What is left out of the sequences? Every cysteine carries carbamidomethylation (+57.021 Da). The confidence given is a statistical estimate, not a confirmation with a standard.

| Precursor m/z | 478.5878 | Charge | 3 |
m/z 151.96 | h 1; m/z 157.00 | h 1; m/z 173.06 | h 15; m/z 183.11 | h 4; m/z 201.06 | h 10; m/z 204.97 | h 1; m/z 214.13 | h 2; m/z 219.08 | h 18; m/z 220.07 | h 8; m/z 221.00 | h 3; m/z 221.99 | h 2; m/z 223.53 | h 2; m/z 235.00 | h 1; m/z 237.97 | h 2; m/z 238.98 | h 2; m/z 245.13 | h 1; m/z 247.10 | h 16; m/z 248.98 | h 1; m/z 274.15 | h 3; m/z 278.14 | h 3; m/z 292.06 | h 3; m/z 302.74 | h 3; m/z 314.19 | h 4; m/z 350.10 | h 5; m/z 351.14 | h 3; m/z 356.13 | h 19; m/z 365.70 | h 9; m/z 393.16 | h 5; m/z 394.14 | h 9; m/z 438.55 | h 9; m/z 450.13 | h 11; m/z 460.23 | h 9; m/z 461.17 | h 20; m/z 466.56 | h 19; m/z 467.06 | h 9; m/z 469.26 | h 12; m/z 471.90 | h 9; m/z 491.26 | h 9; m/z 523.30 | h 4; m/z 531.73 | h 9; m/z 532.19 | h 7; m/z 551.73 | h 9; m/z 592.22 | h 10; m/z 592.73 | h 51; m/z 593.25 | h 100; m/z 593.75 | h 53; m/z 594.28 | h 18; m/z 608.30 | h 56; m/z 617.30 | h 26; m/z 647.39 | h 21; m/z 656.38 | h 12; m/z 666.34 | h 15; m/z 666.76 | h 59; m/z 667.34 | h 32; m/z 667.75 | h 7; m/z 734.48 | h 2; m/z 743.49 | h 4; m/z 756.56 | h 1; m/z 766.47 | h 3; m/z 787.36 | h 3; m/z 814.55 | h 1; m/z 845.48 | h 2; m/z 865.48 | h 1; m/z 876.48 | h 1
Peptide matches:
1. SLIMNPMTTGLQK, probability 98%
Mods: none
Molecular formula: C61H108N16O19S2
Theoretical neutral mass: 1432.7418 Da
Precursor error: -0.2 ppm
Bond coverage: 5 of 12
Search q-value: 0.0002
Measured neutral mass: 1432.742 Da
Order taken from the database: S1-L2, M4-N5, T8-K13
Assigned peaks: 173.06 (a2), 183.11 (b2-H2O), 201.06 (b2), 314.19 (b3), 394.14 (b7++), 438.55 (y8++), 608.30 (y11-H2O++), 617.30 (y11++), 647.39 (y6), 656.38 (b6), 787.36 (b7)

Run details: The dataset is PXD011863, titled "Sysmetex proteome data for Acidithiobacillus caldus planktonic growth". The analysed material came from Acidithiobacillus caldus. The sample: material: planktonic cells. Peptides were produced with trypsin as the protease. The instrument in this experiment was LTQ Orbitrap Elite. Low-resolution MS/MS; allow 0.5 m/z on fragment masses.